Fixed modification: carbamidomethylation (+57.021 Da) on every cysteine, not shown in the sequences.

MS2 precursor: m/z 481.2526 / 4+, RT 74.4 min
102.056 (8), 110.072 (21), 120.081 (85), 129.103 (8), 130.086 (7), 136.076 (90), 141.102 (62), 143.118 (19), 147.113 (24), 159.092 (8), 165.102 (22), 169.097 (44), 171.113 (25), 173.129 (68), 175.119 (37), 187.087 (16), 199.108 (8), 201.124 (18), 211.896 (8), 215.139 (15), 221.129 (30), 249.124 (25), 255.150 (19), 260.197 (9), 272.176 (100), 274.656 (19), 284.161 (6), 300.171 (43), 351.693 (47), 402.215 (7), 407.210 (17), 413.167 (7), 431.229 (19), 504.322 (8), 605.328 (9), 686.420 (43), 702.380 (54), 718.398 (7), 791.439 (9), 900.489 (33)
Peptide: SITFLEPAYPTPGHVHR (probable)
Calculated mass: 1920.9846 Da
Precursor mass error: -1.7 ppm
Intensity explained: 66%
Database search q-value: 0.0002
Protein match: Laminin subunit alpha-5 (LAMA5, O15230)
Location: 1743-1759
Neutral mass: 1920.981 Da
Residues whose order the peaks leave open: S1-I2, T3-Y9, H14-H16
Peak annotations:
102.056 8 imm E
110.072 21 imm H
120.081 85 imm F
129.103 8 n/a
130.086 7 n/a
136.076 90 imm Y
141.102 62 PA-CO internal
143.118 19 n/a
147.113 24 n/a
159.092 8 n/a
165.102 22 n/a
169.097 44 PA internal
171.113 25 PT-CO internal
173.129 68 a2
175.119 37 y1
187.087 16 n/a
199.108 8 PT internal
201.124 18 b2
211.896 8 n/a
215.139 15 IT internal
221.129 30 TF-CO internal
249.124 25 TF internal
255.150 19 n/a
260.197 9 n/a
272.176 100 n/a
274.656 19 y4(2+)
284.161 6 b3-H2O
300.171 43 n/a
351.693 47 y6(2+)
402.215 7 y7(2+)
407.210 17 n/a
413.167 7 n/a
431.229 19 b4-H2O
504.322 8 n/a
605.328 9 y5
686.420 43 n/a
702.380 54 y6
718.398 7 n/a
791.439 9 n/a
900.489 33 y8

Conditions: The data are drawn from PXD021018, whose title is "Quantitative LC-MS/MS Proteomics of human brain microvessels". The sample comes from Homo sapiens. The digest was prepared with trypsin. Peptides were fragmented with HCD and the spectra were recorded on Q Exactive HF.